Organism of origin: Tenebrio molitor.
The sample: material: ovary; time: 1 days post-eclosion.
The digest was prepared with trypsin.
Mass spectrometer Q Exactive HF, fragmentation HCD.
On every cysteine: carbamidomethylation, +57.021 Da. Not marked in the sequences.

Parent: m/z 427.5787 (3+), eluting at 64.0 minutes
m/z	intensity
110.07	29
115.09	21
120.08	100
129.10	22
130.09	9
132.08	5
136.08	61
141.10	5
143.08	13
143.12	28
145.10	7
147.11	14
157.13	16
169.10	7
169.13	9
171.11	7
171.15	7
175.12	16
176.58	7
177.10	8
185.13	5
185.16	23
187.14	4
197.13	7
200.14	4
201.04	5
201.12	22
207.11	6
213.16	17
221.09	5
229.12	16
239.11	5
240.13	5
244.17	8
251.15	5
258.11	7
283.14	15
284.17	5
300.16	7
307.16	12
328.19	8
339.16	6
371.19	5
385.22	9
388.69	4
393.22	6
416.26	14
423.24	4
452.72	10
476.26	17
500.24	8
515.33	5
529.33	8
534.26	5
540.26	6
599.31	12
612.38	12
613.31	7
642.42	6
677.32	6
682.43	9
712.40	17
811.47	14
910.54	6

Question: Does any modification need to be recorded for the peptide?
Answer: Negative.

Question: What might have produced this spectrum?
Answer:
1. AADIVVLVDTHK, 99%

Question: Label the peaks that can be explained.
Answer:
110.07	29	immonium H
115.09	21	a_2
120.08	100	n/a
129.10	22	y_1-H2O
130.09	9	y_1-NH3
132.08	5	n/a
136.08	61	n/a
141.10	5	n/a
143.08	13	b_2
143.12	28	n/a
145.10	7	n/a
147.11	14	y_1
157.13	16	n/a
169.10	7	n/a
169.13	9	n/a
171.11	7	n/a
171.15	7	n/a
175.12	16	n/a
176.58	7	n/a
177.10	8	n/a
185.13	5	n/a
185.16	23	n/a
187.14	4	n/a
197.13	7	n/a
200.14	4	n/a
201.04	5	n/a
201.12	22	n/a
207.11	6	n/a
213.16	17	n/a
221.09	5	n/a
229.12	16	n/a
239.11	5	n/a
240.13	5	n/a
244.17	8	n/a
251.15	5	n/a
258.11	7	b_3
283.14	15	n/a
284.17	5	y_2
300.16	7	int(ADI)
307.16	12	n/a
328.19	8	int(DIV)
339.16	6	n/a
371.19	5	b_4
385.22	9	y_3
388.69	4	n/a
393.22	6	n/a
416.26	14	n/a
423.24	4	n/a
452.72	10	n/a
476.26	17	n/a
500.24	8	y_4
515.33	5	n/a
529.33	8	n/a
534.26	5	n/a
540.26	6	n/a
599.31	12	y_5
612.38	12	n/a
613.31	7	n/a
642.42	6	n/a
677.32	6	n/a
682.43	9	n/a
712.40	17	y_6
811.47	14	y_7
910.54	6	y_8